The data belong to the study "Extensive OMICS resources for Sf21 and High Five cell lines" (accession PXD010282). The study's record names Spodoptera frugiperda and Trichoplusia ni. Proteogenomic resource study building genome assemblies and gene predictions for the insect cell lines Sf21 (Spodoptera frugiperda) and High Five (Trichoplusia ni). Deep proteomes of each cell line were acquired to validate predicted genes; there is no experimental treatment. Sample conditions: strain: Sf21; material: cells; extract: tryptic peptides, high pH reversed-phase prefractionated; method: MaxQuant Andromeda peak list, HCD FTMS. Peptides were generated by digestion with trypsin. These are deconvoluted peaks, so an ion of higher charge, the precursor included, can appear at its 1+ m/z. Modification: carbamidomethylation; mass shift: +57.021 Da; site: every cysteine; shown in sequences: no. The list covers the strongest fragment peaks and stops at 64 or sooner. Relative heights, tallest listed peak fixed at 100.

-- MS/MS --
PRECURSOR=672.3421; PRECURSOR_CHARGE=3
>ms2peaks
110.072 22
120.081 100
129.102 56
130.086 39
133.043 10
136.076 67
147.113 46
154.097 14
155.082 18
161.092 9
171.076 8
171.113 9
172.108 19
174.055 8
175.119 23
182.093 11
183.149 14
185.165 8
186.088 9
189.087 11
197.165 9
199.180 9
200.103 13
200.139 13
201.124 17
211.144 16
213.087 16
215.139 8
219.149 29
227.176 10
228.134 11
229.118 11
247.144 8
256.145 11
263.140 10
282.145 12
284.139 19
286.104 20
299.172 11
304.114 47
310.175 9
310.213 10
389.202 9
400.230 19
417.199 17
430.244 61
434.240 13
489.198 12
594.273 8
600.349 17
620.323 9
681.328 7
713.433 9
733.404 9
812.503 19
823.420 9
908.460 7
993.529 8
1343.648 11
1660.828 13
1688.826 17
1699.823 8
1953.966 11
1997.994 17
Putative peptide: QAVNLANVLENVTITSYK with a calcium ion in place of two protons (+37.947 Da) (unlocalised)
Match confidence: very weak, 25%
Could also be: anything else [moderate, 75%]
Measured neutral mass: 2014.004 Da
Labelled peaks: 129.10 -> y1-18, 130.09 -> y1-17, 136.08 -> immonium Y, 147.11 -> y1, 172.11 -> a2, 182.09 -> b2-18, 200.10 -> b2, 282.15 -> b3-17, 299.17 -> b3, 310.18 -> y2, 908.46 -> y16(2+), 1688.83 -> b16-17, 1699.82 -> y15-17